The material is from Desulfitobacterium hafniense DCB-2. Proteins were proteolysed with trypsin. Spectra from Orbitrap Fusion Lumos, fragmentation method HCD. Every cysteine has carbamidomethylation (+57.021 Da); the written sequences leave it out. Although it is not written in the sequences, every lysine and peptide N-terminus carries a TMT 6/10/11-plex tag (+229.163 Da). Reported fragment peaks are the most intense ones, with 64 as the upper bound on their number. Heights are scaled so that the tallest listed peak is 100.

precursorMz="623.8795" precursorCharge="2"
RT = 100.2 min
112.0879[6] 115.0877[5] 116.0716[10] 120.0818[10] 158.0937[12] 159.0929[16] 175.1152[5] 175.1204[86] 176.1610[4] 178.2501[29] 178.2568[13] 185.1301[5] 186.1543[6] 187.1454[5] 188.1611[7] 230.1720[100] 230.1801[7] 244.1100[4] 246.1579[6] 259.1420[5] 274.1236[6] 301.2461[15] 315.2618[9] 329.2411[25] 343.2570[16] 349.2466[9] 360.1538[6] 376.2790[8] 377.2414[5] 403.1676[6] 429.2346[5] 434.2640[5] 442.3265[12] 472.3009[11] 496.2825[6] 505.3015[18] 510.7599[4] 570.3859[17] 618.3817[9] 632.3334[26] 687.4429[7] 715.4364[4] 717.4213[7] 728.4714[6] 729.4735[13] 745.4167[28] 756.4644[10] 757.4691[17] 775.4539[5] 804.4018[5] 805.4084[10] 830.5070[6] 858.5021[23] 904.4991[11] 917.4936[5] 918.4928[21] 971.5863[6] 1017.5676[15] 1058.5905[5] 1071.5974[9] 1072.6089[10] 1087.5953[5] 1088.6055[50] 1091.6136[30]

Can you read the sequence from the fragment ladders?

Converting the precursor at m/z 623.8795 (2+) to neutral mass gives 1245.744 Da.

In the y series, reading runs from the C-terminus and begins at water plus a proton (19.018):
y1 175.1204: +156.1026 = R
y? 775.4539: +600.3335 = a gap, not read here
y? 904.4991: +129.0452 = E
Spacing between the final y ion and MH+: 342.25 = L/I with the terminal +229.16

The b ions, taken from the N-terminus, build up from a proton (1.007):
b1 343.2570: +342.2497 = L/I with the terminal +229.16
b2 472.3009: +129.0439 = E
b3 632.3334: +160.0325 = C(+57.02)
b4 745.4167: +113.0833 = L/I
b5 858.5021: +113.0854 = L/I
b6 971.5863: +113.0842 = L/I
Remainder from the last b ion to MH+ minus water: 257.15 = a gap (could be R + T, in either order)

b 971.5863 plus y 175.1204 differs from the neutral mass plus two protons by 101.05 = T

Peptide matched to the spectrum: IECLLLTR, computed mass 1245.732 Da. The masses do not tell L from I, so that choice is not read from the ladders.

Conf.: very strong, 99%
Matched peaks: 112.0879 imm(R-NH3) | 158.0937 y1-NH3 | 175.1204 y1 | 230.1720 intact tag | 259.1420 y2-NH3 | 315.2618 a1 | 343.2570 b1 | 403.1676 internal-ECL | 472.3009 b2 | 632.3334 b3 | 717.4213 a4 | 745.4167 b4 | 775.4539 y6 | 830.5070 a5 | 858.5021 b5 | 904.4991 y7 | 971.5863 b6